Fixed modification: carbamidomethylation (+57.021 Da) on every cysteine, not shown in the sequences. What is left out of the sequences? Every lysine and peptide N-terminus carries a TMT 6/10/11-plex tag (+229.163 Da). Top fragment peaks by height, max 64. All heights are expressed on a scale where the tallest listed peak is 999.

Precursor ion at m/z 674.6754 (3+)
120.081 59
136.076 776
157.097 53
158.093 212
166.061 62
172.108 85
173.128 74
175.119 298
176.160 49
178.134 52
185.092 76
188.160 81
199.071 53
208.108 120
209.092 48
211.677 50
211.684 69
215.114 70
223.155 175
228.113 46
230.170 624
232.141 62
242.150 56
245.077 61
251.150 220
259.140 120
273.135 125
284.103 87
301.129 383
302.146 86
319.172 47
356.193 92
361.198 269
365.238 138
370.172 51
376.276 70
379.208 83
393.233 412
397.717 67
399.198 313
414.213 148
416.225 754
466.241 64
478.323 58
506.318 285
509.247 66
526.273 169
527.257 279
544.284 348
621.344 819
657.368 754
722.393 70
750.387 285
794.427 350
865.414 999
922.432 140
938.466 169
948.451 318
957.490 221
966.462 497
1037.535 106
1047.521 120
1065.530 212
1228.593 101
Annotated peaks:
y1	175.119
y2	232.141
y3	319.172
y4	416.225
y5	544.284
y6	657.368
y7	794.427
y7^2+	397.717
y8	957.490
b1	393.233
b2	506.318
b3	621.344
b4	750.387
b5	865.414
b6	966.462
b7	1065.530
b8	1228.593
y1-NH3	158.093
y2-NH3	215.114
y3-NH3	302.146
y4-NH3	399.198
y5-H2O	526.273
y5-NH3	527.257
b6-H2O	948.451
b7-H2O	1047.521
a1	365.238
a2	478.323
a4	722.393
a6	938.466
a7	1037.535
int(PS-CO)	157.097
int(PS)	185.092
int(HL-CO)	223.155
int(LQ)	242.150
int(DE)	245.077
int(HL)	251.150
int(YH-CO)	273.135
int(YH)	301.129
int(QPSG)	370.172
int(HLQ)	379.208
int(YHL)	414.213
immonium Y	136.076
tag ion	230.170
What it could be:
- YLDEDTVYHLQPSGR: 99%
Modified residues: only the fixed ones
Chemical formula: C87[13C]4H137N22[15N]O29
Precursor mass error: -0.7 ppm
Share of listed intensity explained: 87%
Cleavages seen: 14 of 14
Taxon: Mus musculus

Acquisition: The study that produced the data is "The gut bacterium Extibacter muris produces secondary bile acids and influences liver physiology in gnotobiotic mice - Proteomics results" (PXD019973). Sample origin: Mus musculus. The sample: material: liver. Proteins were proteolysed with trypsin. Instrument used: Q Exactive HF.